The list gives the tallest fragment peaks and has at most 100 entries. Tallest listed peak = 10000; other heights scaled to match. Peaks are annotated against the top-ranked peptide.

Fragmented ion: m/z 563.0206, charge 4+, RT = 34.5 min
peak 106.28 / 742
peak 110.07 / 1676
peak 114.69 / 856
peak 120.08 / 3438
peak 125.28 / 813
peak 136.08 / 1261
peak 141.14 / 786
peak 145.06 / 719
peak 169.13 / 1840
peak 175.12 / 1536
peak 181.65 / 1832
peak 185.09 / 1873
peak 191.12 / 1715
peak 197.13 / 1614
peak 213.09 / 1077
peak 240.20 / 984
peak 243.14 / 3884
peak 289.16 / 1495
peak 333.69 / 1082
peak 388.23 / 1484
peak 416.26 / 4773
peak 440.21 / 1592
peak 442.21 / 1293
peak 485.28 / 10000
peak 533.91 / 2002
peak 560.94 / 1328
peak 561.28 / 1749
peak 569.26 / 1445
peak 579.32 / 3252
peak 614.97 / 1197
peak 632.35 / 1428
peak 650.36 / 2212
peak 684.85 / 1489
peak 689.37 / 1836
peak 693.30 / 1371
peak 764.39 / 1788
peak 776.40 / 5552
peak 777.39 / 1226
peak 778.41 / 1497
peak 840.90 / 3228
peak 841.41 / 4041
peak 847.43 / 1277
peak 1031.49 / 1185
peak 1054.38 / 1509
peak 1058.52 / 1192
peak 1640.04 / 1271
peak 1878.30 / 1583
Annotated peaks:
y4 416.26
y15²⁺ isotope 841.41
y5 579.32
y15²⁺ 840.90
y6 650.36
b14³⁺ 533.91
a2 169.13
y7 764.39
y15³⁺ isotope 561.28
imm(H) 110.07
b2 197.13
b4 440.21
y1 175.12
b5 569.26
y15³⁺ 560.94
imm(Y) 136.08
Peptide call: (+26.02)-IGENEPSEHSIHENAYGLAR (40%)

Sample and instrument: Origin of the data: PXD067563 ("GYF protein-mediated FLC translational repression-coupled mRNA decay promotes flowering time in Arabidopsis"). Biological source: Arabidopsis thaliana. Sample conditions: material: seedlings; time: 1 week old; genotype: gyf-1 complemented with pGYF1-GYF1-GFP; treatment: GFP-Trap pull-down; extract: GFP-Trap immunoprecipitate, on-bead digest. The peptides result from digestion with trypsin. Instrument: Orbitrap Eclipse (fragmentation by HCD).